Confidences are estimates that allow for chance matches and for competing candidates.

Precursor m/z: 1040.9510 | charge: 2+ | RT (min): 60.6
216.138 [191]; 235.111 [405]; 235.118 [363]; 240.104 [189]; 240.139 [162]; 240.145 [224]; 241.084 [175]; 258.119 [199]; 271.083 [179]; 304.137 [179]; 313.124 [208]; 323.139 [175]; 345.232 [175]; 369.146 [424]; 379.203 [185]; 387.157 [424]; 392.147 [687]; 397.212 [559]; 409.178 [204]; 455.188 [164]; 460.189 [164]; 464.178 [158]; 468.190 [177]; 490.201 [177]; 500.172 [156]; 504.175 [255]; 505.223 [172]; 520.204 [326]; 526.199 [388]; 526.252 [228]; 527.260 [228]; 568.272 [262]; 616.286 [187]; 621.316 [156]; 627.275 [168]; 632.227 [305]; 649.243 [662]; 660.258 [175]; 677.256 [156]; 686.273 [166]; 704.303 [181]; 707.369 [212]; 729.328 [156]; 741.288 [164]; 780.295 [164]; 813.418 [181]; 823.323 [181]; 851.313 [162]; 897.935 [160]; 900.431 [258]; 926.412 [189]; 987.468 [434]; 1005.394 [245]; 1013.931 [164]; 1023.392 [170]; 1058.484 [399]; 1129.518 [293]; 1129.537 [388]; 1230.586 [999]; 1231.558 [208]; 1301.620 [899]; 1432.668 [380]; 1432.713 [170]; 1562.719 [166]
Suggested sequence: DFEQEMATAASSSSLEKSY
Confidence: 99%
Modifications: none; Chemical formula: C87H133N21O36S; Calculated monoisotopic mass: 2079.8943 Da; Precursor mass error: -3.3 ppm; Matched intensity: 48%; Cleavages seen: 11 of 18
Ions assigned: 235.11 (a2); 379.20 (y3-H2O); 392.15 (b3); 397.21 (y3); 460.19 (QEMA internal); 520.20 (b4); 526.25 (y4); 621.32 (y5-H2O); 632.23 (b5-NH3); 649.24 (b5); 780.30 (b6); 851.31 (b7); 900.43 (y8); 987.47 (y9); 1005.39 (b9-H2O); 1023.39 (b9); 1058.48 (y10); 1129.54 (y11); 1230.59 (y12); 1301.62 (y13); 1432.67 (y14)

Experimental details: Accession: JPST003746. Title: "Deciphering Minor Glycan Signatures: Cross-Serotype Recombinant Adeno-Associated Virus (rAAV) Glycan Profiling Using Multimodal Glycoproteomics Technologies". Experimental condition: organism: adeno-associated virus (recombinant vector); strain: AAV serotype 5; material: purified recombinant AAV vector preparation. The peptides result from digestion with Asp-N. MS/MS acquired on timsTOF fleX MALDI-2.